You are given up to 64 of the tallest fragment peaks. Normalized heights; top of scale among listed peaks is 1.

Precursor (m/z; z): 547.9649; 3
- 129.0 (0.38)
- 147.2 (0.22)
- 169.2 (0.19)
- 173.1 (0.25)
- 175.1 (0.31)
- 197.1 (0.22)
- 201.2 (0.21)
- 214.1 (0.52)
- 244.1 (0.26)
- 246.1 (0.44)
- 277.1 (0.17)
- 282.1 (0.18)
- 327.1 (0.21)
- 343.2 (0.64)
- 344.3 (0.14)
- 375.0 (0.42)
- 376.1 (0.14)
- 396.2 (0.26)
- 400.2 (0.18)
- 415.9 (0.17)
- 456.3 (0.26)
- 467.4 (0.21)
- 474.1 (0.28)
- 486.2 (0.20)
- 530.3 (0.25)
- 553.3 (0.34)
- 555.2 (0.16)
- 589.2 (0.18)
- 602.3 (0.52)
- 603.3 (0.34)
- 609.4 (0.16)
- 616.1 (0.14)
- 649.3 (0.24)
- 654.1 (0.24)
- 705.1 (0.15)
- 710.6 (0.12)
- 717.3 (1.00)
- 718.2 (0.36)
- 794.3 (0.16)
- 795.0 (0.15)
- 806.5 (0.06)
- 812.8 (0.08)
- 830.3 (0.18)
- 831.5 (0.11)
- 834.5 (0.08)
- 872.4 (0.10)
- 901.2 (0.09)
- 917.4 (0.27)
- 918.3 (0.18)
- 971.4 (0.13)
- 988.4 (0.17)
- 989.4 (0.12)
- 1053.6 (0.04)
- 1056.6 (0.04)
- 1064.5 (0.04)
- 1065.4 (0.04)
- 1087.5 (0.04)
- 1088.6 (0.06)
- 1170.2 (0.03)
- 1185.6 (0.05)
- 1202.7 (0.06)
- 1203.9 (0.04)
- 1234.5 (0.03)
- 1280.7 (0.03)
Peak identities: 175.1 -> y1; 197.1 -> b2-NH3; 214.1 -> b2; 246.1 -> y2; 327.1 -> b3; 375.0 -> y3; 376.1 -> y3 iso1; 415.9 -> y7^2; 456.3 -> y4-H2O; 474.1 -> y4; 486.2 -> y9-NH3^2 or y9-H2O^2; 555.2 -> b5; 602.3 -> y5; 649.3 -> y12-H2O^2; 717.3 -> y6; 718.2 -> y6 iso1; 830.3 -> y7; 831.5 -> y7 iso1; 917.4 -> y8; 918.3 -> y8 iso1; 971.4 -> y9-NH3; 988.4 -> y9; 989.4 -> y9 iso1; 1087.5 -> y10; 1185.6 -> y11-NH3; 1202.7 -> y11; 1203.9 -> y11 iso1
Top hit: VNLLDVASLDQVEAR, 0.99
PTMs: none
Molecular formula: C70H120N20O25
Calculated monoisotopic mass: 1640.8733 Da
Share of listed intensity explained: 52%
Cleavages seen: 13 of 14
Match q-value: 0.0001
Precursor neutral mass: 1640.873 Da
Residues whose order the peaks leave open: V1-N2

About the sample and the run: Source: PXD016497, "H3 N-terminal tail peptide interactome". Sample from Xenopus laevis. Recorded for this sample: material: egg extract; extract: biotinylated H3.3 N-terminal tail peptide pull-down, streptavidin beads. Proteins were cut into peptides with trypsin. Fragment spectra were generated by HCD and measured on Orbitrap Fusion. Expect fragment mass errors of up to 0.5 m/z.